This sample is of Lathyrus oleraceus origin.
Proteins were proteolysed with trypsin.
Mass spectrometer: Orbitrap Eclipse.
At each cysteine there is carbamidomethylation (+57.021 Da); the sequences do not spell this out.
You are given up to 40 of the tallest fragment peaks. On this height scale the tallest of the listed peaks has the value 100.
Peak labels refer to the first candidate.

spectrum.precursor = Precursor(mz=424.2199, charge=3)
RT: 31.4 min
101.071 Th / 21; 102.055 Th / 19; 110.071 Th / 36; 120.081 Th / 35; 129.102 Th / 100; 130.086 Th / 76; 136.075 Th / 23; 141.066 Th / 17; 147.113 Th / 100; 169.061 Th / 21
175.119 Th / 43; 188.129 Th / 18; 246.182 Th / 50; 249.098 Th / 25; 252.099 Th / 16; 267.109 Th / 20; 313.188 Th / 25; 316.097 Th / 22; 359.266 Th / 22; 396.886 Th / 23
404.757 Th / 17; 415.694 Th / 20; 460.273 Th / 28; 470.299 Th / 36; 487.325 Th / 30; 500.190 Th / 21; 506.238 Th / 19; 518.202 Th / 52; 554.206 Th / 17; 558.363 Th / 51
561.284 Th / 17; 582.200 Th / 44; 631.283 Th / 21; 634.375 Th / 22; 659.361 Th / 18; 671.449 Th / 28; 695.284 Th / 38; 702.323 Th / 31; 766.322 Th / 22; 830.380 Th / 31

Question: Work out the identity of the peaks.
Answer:
  147.113 y1+
  246.182 y2+
  359.266 y3+
  487.325 y4+
  558.363 y5+
  671.449 y6+
  404.757 y7++
  313.188 y8+++
  129.102 y1-H2O+
  130.086 y1-NH3+
  470.299 y4-NH3+
  460.273 y8-H2O++
  169.061 b2-H2O+
  316.097 b3-H2O+
  582.200 b5-H2O+
  695.284 b6-H2O+
  766.322 b7-H2O+
  102.055 a1+
  249.098 int EH-H2O
  267.109 int EH
  101.071 immonium Q
  110.071 immonium H

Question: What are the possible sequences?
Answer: EGM(+15.99)EHLAQLVK
Assignment confidence: 99%
Alternative assignments: none close